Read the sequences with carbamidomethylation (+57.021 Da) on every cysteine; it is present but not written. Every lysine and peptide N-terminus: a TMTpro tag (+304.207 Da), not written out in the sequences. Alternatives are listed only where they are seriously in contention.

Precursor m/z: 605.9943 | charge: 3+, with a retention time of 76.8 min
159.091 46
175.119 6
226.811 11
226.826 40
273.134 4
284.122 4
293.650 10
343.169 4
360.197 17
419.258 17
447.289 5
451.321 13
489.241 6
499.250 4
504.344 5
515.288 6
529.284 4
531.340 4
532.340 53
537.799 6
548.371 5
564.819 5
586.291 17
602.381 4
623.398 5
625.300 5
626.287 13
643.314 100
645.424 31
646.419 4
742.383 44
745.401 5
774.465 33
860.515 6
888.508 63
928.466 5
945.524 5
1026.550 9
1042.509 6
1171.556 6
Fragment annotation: [(159.091, "immonium W"), (175.119, "y1"), (284.122, "int(GPE)"), (293.650, "y5(2+)"), (343.169, "y3-NH3"), (360.197, "y3"), (419.258, "b1"), (489.241, "y4"), (504.344, "a2"), (532.340, "b2"), (586.291, "y5"), (625.300, "y6-H2O"), (626.287, "y6-NH3"), (643.314, "y6"), (645.424, "b3"), (742.383, "y7"), (774.465, "b4"), (860.515, "a5"), (888.508, "b5"), (928.466, "y8"), (1042.509, "y9"), (1171.556, "y10")]
Candidate: NILENWVGPEGQR
Posterior probability: 99%
Modified residues: only the fixed ones
Monoisotopic mass: 1814.9600 Da
Precursor mass error: +0.6 ppm
Matched intensity: 78%
Bond coverage: 11 of 12
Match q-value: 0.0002
Source protein: ABC-type transporter, periplasmic domain (Bd0844, Q6MPK8)
Protein positions: 236-248
Species: Bdellovibrio bacteriovorus
Residues whose order the peaks leave open: G11-Q12

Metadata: The sample under study is from Bdellovibrio bacteriovorus HD100. The sample: strain: HD100 and K-12 MG1655; material: cell pellet; genotype: wild type; medium: Ca/HEPES buffer. Proteins were proteolysed with trypsin. The instrument was Orbitrap Fusion Lumos.